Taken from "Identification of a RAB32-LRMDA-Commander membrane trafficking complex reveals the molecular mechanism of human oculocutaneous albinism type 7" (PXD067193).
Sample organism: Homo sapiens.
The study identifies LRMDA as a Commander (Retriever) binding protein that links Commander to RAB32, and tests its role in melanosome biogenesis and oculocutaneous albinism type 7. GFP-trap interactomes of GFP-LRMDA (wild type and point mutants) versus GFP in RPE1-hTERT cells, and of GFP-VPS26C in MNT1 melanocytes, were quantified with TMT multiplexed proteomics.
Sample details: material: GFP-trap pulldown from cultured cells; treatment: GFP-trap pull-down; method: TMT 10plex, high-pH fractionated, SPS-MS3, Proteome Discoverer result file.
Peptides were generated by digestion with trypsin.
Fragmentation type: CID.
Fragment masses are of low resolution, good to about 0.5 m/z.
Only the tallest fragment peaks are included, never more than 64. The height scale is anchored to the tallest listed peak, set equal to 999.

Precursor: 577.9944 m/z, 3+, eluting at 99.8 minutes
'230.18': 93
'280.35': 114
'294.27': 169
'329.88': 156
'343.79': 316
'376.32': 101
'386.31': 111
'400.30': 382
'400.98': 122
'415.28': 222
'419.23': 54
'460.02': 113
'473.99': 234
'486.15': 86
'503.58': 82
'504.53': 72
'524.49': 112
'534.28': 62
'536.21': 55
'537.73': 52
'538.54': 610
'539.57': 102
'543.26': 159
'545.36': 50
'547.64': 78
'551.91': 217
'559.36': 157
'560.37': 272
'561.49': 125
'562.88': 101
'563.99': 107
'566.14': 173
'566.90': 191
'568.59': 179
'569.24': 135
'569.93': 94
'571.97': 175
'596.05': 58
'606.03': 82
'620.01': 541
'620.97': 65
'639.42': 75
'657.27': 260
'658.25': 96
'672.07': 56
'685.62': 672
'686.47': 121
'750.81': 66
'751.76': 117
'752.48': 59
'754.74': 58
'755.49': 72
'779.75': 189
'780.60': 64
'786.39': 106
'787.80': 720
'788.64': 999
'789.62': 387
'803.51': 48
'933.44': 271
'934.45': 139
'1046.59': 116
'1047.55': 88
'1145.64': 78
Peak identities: y5 (657.27); y6 (786.39); y7 (933.44); y8 (1046.59); y9 (1145.64); b1^2+ (294.27); b2^2+ (343.79); b3^2+ (400.30); b4^2+ (473.99); b5^2+ (538.54); b6^2+ (620.01); b7^2+ (685.62); b8^2+ (750.81); b9^2+ (779.75); a1 (559.36); y5 isotope (658.25); y7 isotope (934.45); y8 isotope (1047.55)
Putative IDs:
1. (tmt)-K(tmt)VLFEYMMGR 0.99
Calculated mass: 1730.9617 Da; Precursor error: -0.2 ppm; Matched intensity: 40%; Backbone bonds with an ion: 9 of 9; Protein: Golgin subfamily A member 4 (GOLGA4, Q13439); Residues the ladder does not order: none